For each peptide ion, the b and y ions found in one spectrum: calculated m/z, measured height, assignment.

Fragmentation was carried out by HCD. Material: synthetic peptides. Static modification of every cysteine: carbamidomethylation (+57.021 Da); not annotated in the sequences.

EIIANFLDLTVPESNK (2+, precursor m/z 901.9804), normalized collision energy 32
147.113=3 [y1+]
243.134=27 [b2+]
261.156=5 [y2+]
348.188=13 [y3+]
356.218=8 [b3+]
427.255=3 [b4+]
477.230=2 [y4+]
541.298=2 [b5+]
574.283=100 [y5+]
673.352=12 [y6+]
688.366=4 [b6+]
774.399=10 [y7+]
887.483=11 [y8+]
916.477=2 [b8+]
1002.510=12 [y9+]
1115.594=9 [y10+]
1262.663=4 [y11+]
1376.706=6 [y12+]
1447.743=4 [y13+]

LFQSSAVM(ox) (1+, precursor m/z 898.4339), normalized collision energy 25
166.053=35 [y1+]
261.160=15 [b2+]
265.122=54 [y2+]
336.159=29 [y3+]
389.218=51 [b3+]
423.191=51 [y4+]
476.250=26 [b4+]
510.223=62 [y5+]
563.282=20 [b5+]
634.320=100 [b6+]
638.281=49 [y6+]
733.388=85 [b7+]
785.350=7 [y7+]

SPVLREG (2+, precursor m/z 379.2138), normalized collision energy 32
185.092=12 [b2+]
284.160=2 [b3+]
335.698=28 [y6++]
361.183=8 [y3+]
474.267=77 [y4+]
573.336=100 [y5+]
670.388=15 [y6+]

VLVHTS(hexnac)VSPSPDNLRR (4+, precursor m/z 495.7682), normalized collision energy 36
175.119=92 [y1+]
213.160=100 [b2+]
279.677=56 [y4++]
385.717=25 [y6++]
429.233=7 [y7++]
449.287=16 [b4+]
477.579=9 [y11+++]
477.759=72 [y8++]
521.275=67 [y9++]
550.335=7 [b5+]
558.347=42 [y4+]
570.810=32 [y10++]
605.819=6 [b10++]
715.865=8 [y11++]
770.427=7 [y6+]
840.446=17 [b6+]
954.512=16 [y8+]
1041.544=7 [y9+]

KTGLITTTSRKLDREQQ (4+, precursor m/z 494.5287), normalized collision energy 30
147.076=18 [y1+]
230.150=3 [b2+]
287.171=2 [b3+]
307.697=4 [b6++]
400.255=48 [b4+]
420.893=4 [y10+++]
454.576=10 [y11+++]
488.258=20 [y12+++]
513.340=31 [b5+]
525.953=3 [y13+++]
536.797=2 [y8++]
560.279=8 [y4+]
567.660=4 [b15+++]
580.313=16 [y9++]
582.655=3 [y15+++]
610.346=12 [b16+++]
614.387=4 [b6+]
616.338=9 [y16+++]
630.836=60 [y10++]
675.306=3 [y5+]
681.360=96 [y11++]
731.884=100 [y12++]
788.426=16 [y13++]
844.968=2 [y14++]
873.479=2 [y15++]

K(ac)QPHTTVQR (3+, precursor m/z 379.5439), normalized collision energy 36
175.119=62 [y1+]
299.171=9 [b2+]
303.178=32 [y2+]
371.204=28 [y6++]
402.246=42 [y3+]
503.294=70 [y4+]
604.341=100 [y5+]
741.400=27 [y6+]

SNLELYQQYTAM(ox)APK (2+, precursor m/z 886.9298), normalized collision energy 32
147.113=7 [y1+]
202.082=100 [b2+]
244.166=37 [y2+]
315.166=54 [b3+]
315.203=21 [y3+]
444.209=55 [b4+]
462.238=18 [y4+]
533.275=23 [y5+]
557.293=20 [b5+]
634.323=47 [y6+]
720.356=10 [b6+]
797.386=41 [y7+]
843.414=1 [y14++]
848.415=4 [b7+]
925.445=38 [y8+]
976.473=2 [b8+]
1053.503=42 [y9+]
1216.567=54 [y10+]
1329.651=25 [y11+]
1458.693=10 [y12+]

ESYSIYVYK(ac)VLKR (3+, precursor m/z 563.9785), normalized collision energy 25
175.119=2 [y1+]
217.082=2 [b2+]
303.214=1 [y2+]
424.771=6 [y6++]
474.305=12 [y7++]
515.366=1 [y4+]
555.837=100 [y8++]
612.379=35 [y9++]
655.895=59 [y10++]
685.472=1 [y5+]
737.427=23 [y11++]
780.943=6 [y12++]
848.535=5 [y6+]
947.604=2 [y7+]
1110.667=1 [y8+]

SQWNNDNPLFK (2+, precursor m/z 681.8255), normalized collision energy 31
147.113=26 [y1+]
216.098=100 [b2+]
294.181=40 [y2+]
402.177=10 [b3+]
407.265=6 [y3+]
481.241=4 [y8++]
504.318=59 [y4+]
516.220=2 [b4+]
574.280=6 [y9++]
618.361=24 [y5+]
630.263=1 [b5+]
733.388=19 [y6+]
847.431=35 [y7+]
961.474=65 [y8+]
1147.553=84 [y9+]
1216.538=2 [b10+]

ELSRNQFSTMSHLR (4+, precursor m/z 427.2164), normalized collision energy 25
175.119=11 [y1+]
213.135=4 [y3++]
243.134=3 [b2+]
248.799=1 [y6+++]
256.651=8 [y4++]
277.810=1 [y7+++]
288.203=12 [y2+]
322.171=20 [y5++]
326.832=2 [y8+++]
364.688=2 [b6++]
372.695=39 [y6++]
416.211=100 [y7++]
425.262=17 [y3+]
459.567=5 [y11+++]
481.738=1 [b8++]
488.577=35 [y12+++]
489.745=30 [y8++]
512.294=62 [y4+]
553.774=1 [y9++]
610.796=2 [y10++]
643.334=41 [y5+]
744.382=16 [y6+]
831.414=12 [y7+]
978.483=2 [y8+]

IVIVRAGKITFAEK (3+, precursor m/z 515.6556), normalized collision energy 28
147.113=3 [y1+]
213.160=19 [b2+]
475.829=1 [b9++]
494.261=1 [y4+]
560.827=2 [y10++]
595.309=3 [y5+]
610.362=11 [y11++]
666.904=100 [y12++]
708.393=2 [y6+]
716.438=30 [y13++]